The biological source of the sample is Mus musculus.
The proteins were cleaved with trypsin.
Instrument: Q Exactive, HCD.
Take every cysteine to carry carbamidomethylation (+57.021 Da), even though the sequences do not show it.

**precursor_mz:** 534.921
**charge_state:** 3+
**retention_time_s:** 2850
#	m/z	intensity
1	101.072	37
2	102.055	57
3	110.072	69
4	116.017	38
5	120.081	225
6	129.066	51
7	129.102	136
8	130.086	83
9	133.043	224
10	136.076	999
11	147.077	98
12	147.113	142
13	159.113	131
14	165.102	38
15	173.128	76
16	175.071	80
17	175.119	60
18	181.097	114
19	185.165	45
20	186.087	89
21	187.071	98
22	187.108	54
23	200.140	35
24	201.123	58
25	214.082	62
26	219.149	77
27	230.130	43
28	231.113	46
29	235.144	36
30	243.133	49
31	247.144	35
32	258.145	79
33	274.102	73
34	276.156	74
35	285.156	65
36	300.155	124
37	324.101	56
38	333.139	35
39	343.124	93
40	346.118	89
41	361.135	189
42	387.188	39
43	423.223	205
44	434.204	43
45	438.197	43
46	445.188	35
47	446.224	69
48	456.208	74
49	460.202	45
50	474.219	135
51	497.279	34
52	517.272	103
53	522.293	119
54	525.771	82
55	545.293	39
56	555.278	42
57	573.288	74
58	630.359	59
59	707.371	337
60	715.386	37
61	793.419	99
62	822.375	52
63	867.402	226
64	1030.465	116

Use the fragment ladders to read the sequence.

For precursor m/z 534.921 and charge 3+: neutral mass 1601.741 Da.

y ladder, starting at 19.018 for water plus a proton, read from the C-terminus:
y1 147.113: +128.095 = K
y2 276.156: +129.043 = E
y3 423.223: +147.067 = F
y4 522.293: +99.070 = V
y6 707.371: +185.078 = a mass that would fit A + N, or G + Q
y7 867.402: +160.031 = C(+57.02)
y8 1030.465: +163.063 = Y
Between the last y ion and the whole peptide (MH+): 572.28 = an open gap

Here is the b series, read from the N-terminus and starting from a proton (1.007):
b2 175.071: +174.064 = possibly S + S
b 361.135: +186.064 = a mass that would fit W, or A + D, or E + G
b 474.219: +113.084 = L/I
b 573.288: +99.069 = V

Partial sequence: {174.064}{186.064}LVYC{185.078}VFEK. L = Leu or Ile.

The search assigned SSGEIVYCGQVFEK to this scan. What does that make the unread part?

- SS: calculated 174.064, observed 174.064
- GE: calculated 186.064, observed 186.064
- GQ: calculated 185.080, observed 185.078
The peptide's calculated mass is 1601.740 Da.

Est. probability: 0.99
Explained peaks: 147.113: y1, 276.156: y2, 423.223: y3, 522.293: y4, 707.371: y6, 867.402: y7, 434.204: y7(2+), 1030.465: y8, 175.071: b2, 361.135: b4, 474.219: b5, 573.288: b6, 129.102: y1-H2O, 130.086: y1-NH3, 258.145: y2-H2O, 214.082: b3-H2O, 343.124: b4-H2O, 456.208: b5-H2O, 555.278: b6-H2O, 147.077: a2, 333.139: a4, 446.224: a5, 545.293: a6, 186.087: internal-GQ, 187.071: internal-GE, 219.149: internal-VF-CO, 243.133: internal-EI, 247.144: internal-VF, 274.102: internal-SGE, 285.156: internal-GQV, 300.155: internal-GEI, 324.101: internal-YC, 346.118: internal-CGQ, 387.188: internal-SGEI, 445.188: internal-CGQV, 101.072: immonium Q, 102.055: immonium E, 120.081: immonium F, 133.043: immonium C(cam), 136.076: immonium Y